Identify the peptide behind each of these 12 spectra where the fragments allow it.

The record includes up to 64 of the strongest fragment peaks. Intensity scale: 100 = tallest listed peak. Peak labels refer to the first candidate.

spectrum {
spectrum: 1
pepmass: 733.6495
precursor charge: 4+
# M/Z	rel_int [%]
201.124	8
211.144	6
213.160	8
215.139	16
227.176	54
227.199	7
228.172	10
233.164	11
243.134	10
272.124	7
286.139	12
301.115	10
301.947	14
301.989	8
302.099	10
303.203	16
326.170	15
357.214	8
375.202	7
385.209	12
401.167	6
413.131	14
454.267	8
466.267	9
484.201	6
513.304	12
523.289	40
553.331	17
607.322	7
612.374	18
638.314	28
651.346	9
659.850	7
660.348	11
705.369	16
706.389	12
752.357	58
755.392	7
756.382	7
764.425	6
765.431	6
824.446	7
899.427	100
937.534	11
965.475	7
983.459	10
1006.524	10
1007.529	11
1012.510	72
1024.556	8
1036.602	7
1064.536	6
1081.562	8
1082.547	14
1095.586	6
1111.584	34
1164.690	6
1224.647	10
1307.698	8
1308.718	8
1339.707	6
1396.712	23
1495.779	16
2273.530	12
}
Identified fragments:
899.427 → y8
1012.510 → y9
752.357 → y7
227.176 → b2
523.289 → y5
1111.584 → y10
638.314 → y6
1396.712 → y13
553.331 → internal PLDVK
1495.779 → y14
215.139 → internal LE-28
303.203 → y3
326.170 → internal PLD
385.209 → internal VGDI
286.139 → internal GEV
302.099 → internal EN(deam)G
243.134 → internal LE
228.172 → y2-18
466.267 → y4
357.214 → internal EVK
213.160 → internal IV
454.267 → internal EVKP
1024.556 → y19(2+)
1308.718 → b12
272.124 → internal VGD
756.382 → b7
375.202 → internal IFN
401.167 → internal N(deam)GEV
765.431 → b21(3+)
211.144 → internal PL
Peptide: ILEN(deam)GEVKPLDVKVGDIVIFNDGYGVK
Chance of being right: 85%
Molecular formula: C134H215N31O42 | Precursor mass error: +1.6 ppm | Observed mass: 2930.569 Da | Order not shown by the fragments: E3-V7, P9-V12, G15-I17, G25-K27

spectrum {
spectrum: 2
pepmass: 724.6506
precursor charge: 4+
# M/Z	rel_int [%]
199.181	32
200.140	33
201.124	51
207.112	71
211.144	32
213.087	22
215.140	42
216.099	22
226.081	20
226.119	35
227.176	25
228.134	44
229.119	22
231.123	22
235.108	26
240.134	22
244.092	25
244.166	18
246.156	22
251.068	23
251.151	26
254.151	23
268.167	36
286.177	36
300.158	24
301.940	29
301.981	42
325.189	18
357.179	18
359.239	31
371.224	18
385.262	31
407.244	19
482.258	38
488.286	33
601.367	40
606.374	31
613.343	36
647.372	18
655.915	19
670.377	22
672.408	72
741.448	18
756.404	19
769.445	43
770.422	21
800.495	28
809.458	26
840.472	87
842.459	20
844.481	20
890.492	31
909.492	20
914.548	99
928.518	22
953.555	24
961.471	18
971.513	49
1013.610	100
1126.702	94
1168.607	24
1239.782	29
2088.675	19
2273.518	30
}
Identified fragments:
1013.610 → y9
914.548 → y8
1126.702 → y10
840.472 → b8
672.408 → y6
207.112 → a2
201.124 → internal IS
971.513 → y18(2+)
228.134 → internal GVA
769.445 → b7
601.367 → y5
482.258 → b4-18
613.343 → b5
200.140 → internal KA
488.286 → y4
199.181 → internal LL-28
359.239 → y3
890.492 → y16-18(2+)
1239.782 → y11
800.495 → y7
251.151 → internal HI
235.108 → b2
244.092 → internal NE
227.176 → internal LL
953.555 → b9
300.158 → internal DAL
216.099 → internal NE-28
670.377 → b6
246.156 → y2
226.081 → internal NE-18
842.459 → y15(2+)
655.915 → y12(2+)
Peptide: AYKHIGVAISGNEEDALLVNKALELAR via the M+1 peak
Chance of being right: 99%
Molecular formula: C128H212N36O40 | Observed mass: 2894.573 Da (M+1 peak) | Order not shown by the fragments: A1-Y2, K3-I5, S10-N12, E13-D15, A26-R27

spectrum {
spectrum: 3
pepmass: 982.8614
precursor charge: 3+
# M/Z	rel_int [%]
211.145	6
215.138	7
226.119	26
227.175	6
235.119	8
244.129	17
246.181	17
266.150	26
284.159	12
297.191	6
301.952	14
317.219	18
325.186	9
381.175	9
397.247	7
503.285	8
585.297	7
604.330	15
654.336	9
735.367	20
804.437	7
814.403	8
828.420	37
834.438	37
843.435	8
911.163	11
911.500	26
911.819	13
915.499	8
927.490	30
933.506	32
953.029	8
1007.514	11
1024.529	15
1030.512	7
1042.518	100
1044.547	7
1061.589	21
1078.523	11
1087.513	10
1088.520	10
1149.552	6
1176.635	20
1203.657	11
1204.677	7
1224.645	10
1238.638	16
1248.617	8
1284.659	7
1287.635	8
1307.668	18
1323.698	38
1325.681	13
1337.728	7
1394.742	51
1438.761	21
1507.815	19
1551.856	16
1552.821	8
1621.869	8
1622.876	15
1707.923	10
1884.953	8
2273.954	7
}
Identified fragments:
1042.518 → b10
1394.742 → y13
1323.698 → y12
834.438 → y8
933.506 → y9
927.490 → b9
911.500 → y26(3+) isotope
266.150 → internal PVS-18
1061.589 → y10
1438.761 → b14
1176.635 → y11
735.367 → y7
1507.815 → y14
317.219 → y3
1307.668 → b13-18
246.181 → y2
244.129 → internal DK
1238.638 → b12
1551.856 → b15
604.330 → y6
1622.876 → b16
1325.681 → b13
284.159 → internal PVS
911.163 → y26(3+)
1707.923 → y16
654.336 → b13-18(2+)
1884.953 → b18
503.285 → y5
915.499 → y9-18
814.403 → b8
585.297 → b5
397.247 → internal PVSL
227.175 → internal LI
Peptide: VDVRDATGIDPVSLIAFDKVVMTADAVK via the M+1 peak
Chance of being right: 99%
Molecular formula: C130H217N33O42S | Observed mass: 2945.562 Da (M+1 peak) | Order not shown by the fragments: V1-D2, V3-D5, A6-G8, P11-V12, A24-D25, V27-K28

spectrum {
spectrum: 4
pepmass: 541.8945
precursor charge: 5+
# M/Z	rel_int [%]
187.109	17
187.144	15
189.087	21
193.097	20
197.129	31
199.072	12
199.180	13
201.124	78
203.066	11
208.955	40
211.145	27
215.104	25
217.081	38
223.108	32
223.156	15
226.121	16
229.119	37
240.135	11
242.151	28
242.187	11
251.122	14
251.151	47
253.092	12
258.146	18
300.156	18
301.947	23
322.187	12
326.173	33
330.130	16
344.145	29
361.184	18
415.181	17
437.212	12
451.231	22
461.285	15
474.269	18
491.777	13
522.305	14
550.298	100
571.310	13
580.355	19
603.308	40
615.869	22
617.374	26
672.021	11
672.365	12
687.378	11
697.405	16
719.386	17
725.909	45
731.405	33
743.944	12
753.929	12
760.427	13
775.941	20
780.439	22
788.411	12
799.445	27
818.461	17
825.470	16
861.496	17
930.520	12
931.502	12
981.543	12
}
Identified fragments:
550.298 → b5
251.151 → b2
725.909 → y13(2+)
326.173 → internal EVP
799.445 → y14(2+)
451.231 → b4
615.869 → y11(2+)
580.355 → y10(2+)
300.156 → internal AEV
226.121 → b4(2+)
697.405 → y12(2+)
461.285 → y4
223.156 → a2
522.305 → a5
760.427 → b7
322.187 → b3
437.212 → internal HAEV
Peptide: IHAEVPLSEMFGYATQLRSLTKGR via the M+1 peak
Chance of being right: 90%
Molecular formula: C120H194N34O35S | Observed mass: 2704.436 Da (M+1 peak) | Order not shown by the fragments: I1-H2, P6-L7, S8-M10, T15-L20, T21-R24

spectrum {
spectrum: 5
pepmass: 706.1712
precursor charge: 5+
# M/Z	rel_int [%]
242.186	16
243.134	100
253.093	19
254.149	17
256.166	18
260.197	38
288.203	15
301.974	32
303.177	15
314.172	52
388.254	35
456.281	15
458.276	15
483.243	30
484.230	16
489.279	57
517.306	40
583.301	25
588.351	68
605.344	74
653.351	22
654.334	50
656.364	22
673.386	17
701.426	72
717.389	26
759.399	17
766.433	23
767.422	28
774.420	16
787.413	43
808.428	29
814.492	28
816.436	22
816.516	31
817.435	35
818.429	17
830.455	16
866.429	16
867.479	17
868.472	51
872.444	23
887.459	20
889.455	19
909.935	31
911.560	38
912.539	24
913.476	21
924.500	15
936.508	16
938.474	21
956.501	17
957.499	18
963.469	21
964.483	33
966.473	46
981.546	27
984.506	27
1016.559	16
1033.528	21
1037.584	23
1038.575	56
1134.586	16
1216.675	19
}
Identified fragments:
243.134 → b2
701.426 → y7
314.172 → b3
517.306 → y5
911.560 → y9
260.197 → y2
388.254 → y4
814.492 → y8
1033.528 → y28(3+)
256.166 → internal ALA
242.186 → y2-18
1016.559 → y19(2+)
456.281 → y9(2+)
924.500 → y17(2+)
Peptide: IEALAEDFSDKHHALFLGRGDQYPIALEGALK via the M+2 peak
Chance of being right: 90%
Molecular formula: C160H246N42O48 | Observed mass: 3525.820 Da (M+2 peak) | Order not shown by the fragments: I1-E2, A5-H13, A14-L15, F16-Y23, A26-L27, G29-A30, L31-K32

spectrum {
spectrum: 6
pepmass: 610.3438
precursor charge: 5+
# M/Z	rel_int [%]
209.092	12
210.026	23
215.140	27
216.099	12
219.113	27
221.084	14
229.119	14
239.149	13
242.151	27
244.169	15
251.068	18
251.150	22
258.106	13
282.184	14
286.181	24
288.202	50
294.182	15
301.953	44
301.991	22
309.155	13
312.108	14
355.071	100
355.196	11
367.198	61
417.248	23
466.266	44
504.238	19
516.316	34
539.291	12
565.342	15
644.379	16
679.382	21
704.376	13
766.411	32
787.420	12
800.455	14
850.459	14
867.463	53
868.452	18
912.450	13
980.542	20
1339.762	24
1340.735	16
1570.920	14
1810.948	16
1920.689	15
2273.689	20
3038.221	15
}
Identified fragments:
367.198 → y3
867.463 → y8
466.266 → y4
766.411 → y7
242.151 → b2
1339.762 → b11
679.382 → y6
980.542 → y9
868.452 → b15-17(2+)
565.342 → y5
282.184 → internal AIP
Peptide: IQKLHTYRDAIPTQSVLTITSNVVYGK via the M+2 peak
Chance of being right: 90%
Molecular formula: C137H225N37O41 | Observed mass: 3046.683 Da (M+2 peak) | Order not shown by the fragments: I1-Q2, K3-I11, P12-T18, Y25-K27

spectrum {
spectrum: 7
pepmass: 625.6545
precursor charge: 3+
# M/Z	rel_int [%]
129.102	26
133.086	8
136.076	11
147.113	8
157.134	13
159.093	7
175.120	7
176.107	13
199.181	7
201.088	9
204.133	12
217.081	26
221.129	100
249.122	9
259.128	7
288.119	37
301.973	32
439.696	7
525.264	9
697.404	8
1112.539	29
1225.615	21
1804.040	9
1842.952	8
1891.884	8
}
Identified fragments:
221.129 → a2
288.119 → internal SEA
1112.539 → y10
129.102 → y1-18
217.081 → internal SE
1225.615 → y11
204.133 → y2
136.076 → imm(Y)
525.264 → y5
249.122 → b2
201.088 → internal EA
147.113 → y1
159.093 → imm(W)
Peptide: TFSEAIISGEWKGYTGK via the M+1 peak
Chance of being right: 90%
Molecular formula: C86H128N20O27 | Observed mass: 1873.942 Da (M+1 peak) | Order not shown by the fragments: T1-F2, S3-I6, S8-K12, G13-T15

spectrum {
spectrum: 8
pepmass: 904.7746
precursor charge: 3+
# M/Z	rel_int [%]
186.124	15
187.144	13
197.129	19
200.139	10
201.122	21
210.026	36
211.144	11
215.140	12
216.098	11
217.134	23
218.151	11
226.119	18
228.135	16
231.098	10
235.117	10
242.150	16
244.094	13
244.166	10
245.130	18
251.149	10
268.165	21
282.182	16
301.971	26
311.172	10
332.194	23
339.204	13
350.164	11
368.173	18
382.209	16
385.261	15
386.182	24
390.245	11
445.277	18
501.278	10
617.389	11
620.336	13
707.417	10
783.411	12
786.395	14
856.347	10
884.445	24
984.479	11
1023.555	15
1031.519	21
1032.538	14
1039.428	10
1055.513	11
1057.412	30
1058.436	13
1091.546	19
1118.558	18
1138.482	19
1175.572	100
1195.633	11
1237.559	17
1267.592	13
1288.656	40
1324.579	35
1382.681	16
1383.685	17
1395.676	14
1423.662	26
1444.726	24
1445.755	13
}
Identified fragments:
1175.572 → y10
1288.656 → y11
1324.579 → b11
1057.412 → b8
1423.662 → b12
884.445 → y7
1444.726 → y13
1031.519 → y8
268.165 → internal PLG
1118.558 → y9
620.336 → y5
783.411 → y6
390.245 → y3
856.347 → b6
1039.428 → b8-18
501.278 → y4-18
Peptide: YRYEEDNSPLGVIGSFTYTEKSR via the M+1 peak
Chance of being right: 99%
Molecular formula: C120H179N31O41 | Observed mass: 2711.302 Da (M+1 peak) | Order not shown by the fragments: Y1-D6, N7-S8, P9-L10, T19-E20, K21-R23

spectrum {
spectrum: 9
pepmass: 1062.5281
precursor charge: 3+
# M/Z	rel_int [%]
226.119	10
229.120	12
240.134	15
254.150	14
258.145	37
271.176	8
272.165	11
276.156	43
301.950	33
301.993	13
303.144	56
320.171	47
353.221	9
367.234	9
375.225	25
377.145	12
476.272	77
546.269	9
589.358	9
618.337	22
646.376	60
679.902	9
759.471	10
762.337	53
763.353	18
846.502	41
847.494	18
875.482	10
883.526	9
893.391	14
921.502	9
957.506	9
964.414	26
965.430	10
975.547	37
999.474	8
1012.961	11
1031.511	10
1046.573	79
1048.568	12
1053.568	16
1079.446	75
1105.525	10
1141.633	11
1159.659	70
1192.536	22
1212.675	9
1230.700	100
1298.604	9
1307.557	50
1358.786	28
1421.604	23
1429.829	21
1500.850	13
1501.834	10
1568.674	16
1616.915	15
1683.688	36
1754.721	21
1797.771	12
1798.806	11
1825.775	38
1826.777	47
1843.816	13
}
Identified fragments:
1230.700 → y12
1046.573 → y10
476.272 → y4
1079.446 → b9
1159.659 → y11
646.376 → y6
303.144 → b2-17
762.337 → b6
1307.557 → b11
320.171 → b2
1826.777 → b16 isotope
276.156 → y2
846.502 → y8
1825.775 → b16
258.145 → y2-18
975.547 → y9
1683.688 → b14
1358.786 → y13
964.414 → b8
375.225 → y3
1421.604 → b12
1192.536 → b10
1429.829 → y14
1754.721 → b15
1568.674 → b13
893.391 → b7
1500.850 → y15
229.120 → internal DL
377.145 → internal DNF
1797.771 → a16
1141.633 → y11-18
1012.961 → b18(2+)
759.471 → y7
1212.675 → y12-18
679.902 → y13(2+)
589.358 → y5
546.269 → b4
271.176 → internal AAK
Peptide: YRPETDMADLDNFDAAKALAESIGITVEK via the M+2 peak
Chance of being right: 99%
Molecular formula: C138H219N35O49S | Observed mass: 3184.562 Da (M+2 peak) | Order not shown by the fragments: Y1-R2, P3-E4, T5-D6, E28-K29

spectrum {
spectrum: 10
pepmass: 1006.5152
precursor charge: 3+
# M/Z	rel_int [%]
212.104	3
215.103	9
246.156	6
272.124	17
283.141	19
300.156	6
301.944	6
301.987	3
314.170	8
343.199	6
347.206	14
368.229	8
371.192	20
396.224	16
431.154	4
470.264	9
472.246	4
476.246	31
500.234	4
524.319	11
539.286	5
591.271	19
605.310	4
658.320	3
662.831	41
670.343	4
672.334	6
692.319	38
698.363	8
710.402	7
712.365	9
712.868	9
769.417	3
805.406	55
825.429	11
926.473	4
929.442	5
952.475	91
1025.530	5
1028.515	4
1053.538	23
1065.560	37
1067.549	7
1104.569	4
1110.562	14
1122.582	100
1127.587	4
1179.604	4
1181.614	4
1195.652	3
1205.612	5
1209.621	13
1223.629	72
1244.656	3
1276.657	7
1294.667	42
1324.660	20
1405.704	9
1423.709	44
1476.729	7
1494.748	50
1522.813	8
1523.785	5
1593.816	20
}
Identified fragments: no assignments
Peptide: unidentified
Observed mass: 3016.524 Da

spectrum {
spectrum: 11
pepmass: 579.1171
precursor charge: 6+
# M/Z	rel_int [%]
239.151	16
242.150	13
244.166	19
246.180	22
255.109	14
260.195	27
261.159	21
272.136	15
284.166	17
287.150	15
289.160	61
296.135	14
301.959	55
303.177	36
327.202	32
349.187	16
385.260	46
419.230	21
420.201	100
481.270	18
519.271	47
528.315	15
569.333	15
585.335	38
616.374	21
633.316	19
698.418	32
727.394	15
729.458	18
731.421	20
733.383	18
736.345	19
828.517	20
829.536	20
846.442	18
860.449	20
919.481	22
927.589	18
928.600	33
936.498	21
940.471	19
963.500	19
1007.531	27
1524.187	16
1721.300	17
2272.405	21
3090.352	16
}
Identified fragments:
420.201 → y3
289.160 → y2
519.271 → y4
585.335 → b6
327.202 → internal LNV
698.418 → b7
633.316 → y5
284.166 → b6-18(2+)
528.315 → b5
272.136 → y2-17
242.150 → internal LAG
Peptide: KTNLAGLM(ox)DGYFHHEASIEGGQHLNVNVMNR via the M+1 peak
Chance of being right: 50%
Alternatives: KTNLAGLMDGYFHHESSIEGGQHLNVNVMNR via the M+1 peak, 10%
More than one peptide fits the precursor and some of the fragments.
Observed mass: 3468.659 Da (M+1 peak)

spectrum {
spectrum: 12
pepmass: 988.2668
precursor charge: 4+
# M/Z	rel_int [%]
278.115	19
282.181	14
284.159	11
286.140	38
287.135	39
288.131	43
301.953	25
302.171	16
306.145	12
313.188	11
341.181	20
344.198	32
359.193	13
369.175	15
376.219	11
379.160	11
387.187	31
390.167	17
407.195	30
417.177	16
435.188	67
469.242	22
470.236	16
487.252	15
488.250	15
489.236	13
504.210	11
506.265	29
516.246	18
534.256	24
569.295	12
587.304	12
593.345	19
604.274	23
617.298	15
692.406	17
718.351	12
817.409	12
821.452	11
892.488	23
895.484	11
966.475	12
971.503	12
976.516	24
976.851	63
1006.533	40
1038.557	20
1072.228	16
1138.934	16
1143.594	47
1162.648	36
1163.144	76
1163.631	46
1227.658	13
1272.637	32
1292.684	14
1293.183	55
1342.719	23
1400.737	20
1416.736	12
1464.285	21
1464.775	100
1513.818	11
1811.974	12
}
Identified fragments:
1464.775 → y26(2+) isotope
1163.144 → y21(2+) isotope
435.188 → b4
976.851 → y26(3+) isotope
1293.183 → y23(2+) isotope
1143.594 → y10
288.131 → b3-18
1006.533 → y9
287.135 → internal TGQ
286.140 → internal GEV
1162.648 → y21(2+)
344.198 → internal PFV
1272.637 → y11
387.187 → internal TGEV
407.195 → a4
506.265 → a5
534.256 → b5
976.516 → y26(3+)
892.488 → y8
1464.285 → y26(2+)
1400.737 → y12
593.345 → y5
516.246 → b5-18
692.406 → y6
417.177 → b4-18
302.171 → internal SLT
1292.684 → y23(2+)
359.193 → internal SLTG
1811.974 → y16
306.145 → b3
817.409 → b8-18
821.452 → y7
1513.818 → y13
313.188 → internal PSK
284.159 → internal SLT-18
Peptide: FTGEVSLTGQPFVMEPSKTVGQLLKEHNAEVTGFIR via the M+3 peak
Chance of being right: 75%
Alternatives: FTGEVSLTGQPFVMEPSKTVGQ(deam)LLKEHNAEVTGFIR via the M+2 peak, 10%
The 1 Da shift has two readings: isotope or deamidation.
Observed mass: 3949.038 Da (M+3 peak)

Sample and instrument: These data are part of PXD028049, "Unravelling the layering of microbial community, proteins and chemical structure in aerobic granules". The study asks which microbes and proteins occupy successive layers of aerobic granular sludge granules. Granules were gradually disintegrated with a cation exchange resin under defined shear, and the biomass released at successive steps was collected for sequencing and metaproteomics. Cation-exchange resin extraction of layers under shear; liquid-liquid protein extraction, in-gel tryptic digestion, desalting; LC-ESI-MS/MS on a Q Exactive HF. For digestion, trypsin was used. Instrument: Q Exactive HF.